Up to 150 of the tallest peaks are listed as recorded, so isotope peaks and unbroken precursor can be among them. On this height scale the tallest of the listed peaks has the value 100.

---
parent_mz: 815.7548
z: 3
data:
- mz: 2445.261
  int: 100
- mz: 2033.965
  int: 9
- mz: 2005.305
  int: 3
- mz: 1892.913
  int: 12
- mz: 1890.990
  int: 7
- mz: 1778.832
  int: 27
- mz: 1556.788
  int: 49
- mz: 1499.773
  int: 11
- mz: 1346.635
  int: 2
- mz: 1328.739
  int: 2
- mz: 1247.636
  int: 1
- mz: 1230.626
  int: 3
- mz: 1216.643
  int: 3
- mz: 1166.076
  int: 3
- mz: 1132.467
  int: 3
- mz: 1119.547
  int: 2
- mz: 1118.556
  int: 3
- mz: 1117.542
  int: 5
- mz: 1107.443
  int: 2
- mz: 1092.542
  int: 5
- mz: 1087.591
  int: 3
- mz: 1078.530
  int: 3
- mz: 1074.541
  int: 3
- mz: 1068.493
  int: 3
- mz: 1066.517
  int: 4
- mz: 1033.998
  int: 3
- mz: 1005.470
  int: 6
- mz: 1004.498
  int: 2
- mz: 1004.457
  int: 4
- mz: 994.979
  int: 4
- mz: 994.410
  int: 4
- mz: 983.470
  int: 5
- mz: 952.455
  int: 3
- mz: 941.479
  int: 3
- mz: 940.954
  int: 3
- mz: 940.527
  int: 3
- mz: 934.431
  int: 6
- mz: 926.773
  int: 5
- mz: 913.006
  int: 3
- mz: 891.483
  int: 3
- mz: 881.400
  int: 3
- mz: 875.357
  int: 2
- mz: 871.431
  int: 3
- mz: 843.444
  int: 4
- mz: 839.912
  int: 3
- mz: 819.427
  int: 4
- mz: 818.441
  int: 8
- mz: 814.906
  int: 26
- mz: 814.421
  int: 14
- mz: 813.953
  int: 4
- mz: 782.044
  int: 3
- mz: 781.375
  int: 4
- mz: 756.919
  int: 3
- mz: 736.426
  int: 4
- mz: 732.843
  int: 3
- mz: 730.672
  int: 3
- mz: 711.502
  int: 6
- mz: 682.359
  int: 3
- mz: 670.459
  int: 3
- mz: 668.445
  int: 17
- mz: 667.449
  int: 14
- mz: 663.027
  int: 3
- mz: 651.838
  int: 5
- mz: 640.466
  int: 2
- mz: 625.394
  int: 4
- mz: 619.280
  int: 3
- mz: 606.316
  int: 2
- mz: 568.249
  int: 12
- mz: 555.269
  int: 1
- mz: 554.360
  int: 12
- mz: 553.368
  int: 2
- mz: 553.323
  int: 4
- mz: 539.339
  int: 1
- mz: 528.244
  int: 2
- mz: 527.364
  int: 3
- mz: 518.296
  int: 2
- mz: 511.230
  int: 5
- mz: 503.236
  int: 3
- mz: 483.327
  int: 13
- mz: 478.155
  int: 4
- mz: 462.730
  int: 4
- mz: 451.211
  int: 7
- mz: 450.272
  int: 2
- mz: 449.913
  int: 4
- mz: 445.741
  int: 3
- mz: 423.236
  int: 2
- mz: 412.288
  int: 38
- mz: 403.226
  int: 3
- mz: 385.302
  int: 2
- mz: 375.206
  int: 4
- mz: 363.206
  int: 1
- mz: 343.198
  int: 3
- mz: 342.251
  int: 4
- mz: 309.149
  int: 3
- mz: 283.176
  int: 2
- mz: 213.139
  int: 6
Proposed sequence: KGLIAAIC(triox)AGPTALLAHEVGFGC(cam)K (fairly high)
Modified residues: trioxidation on C8 and carbamidomethylation on C23; Calculated mass: 2444.2556 Da; Intensity explained: 50%; Observed mass: 2444.243 Da; Residues the ladder does not order: K1-I4, P11-A13, H17-V19, F21-K24
Labelled peaks: y4+ = 511.230, y5+ = 568.249, y9+ = 1004.457, y10+ = 1117.542, y11+ = 1230.626, y14+ = 1499.773, y15+ = 1556.788, y17+ = 1778.832, y20+ = 2033.965, b4+ = 412.288, b5+ = 483.327, b6+ = 554.360, b7+ = 667.449, b8+ = 818.441, b14+ = 1328.739, b16++ = 756.919, y17-NH3++ = 881.400, p+ = 2445.261

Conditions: The sample comes from Mus musculus. Digested with trypsin. MS used: timsTOF Pro. Charge deconvolution was applied to those fragments whose charge was readable.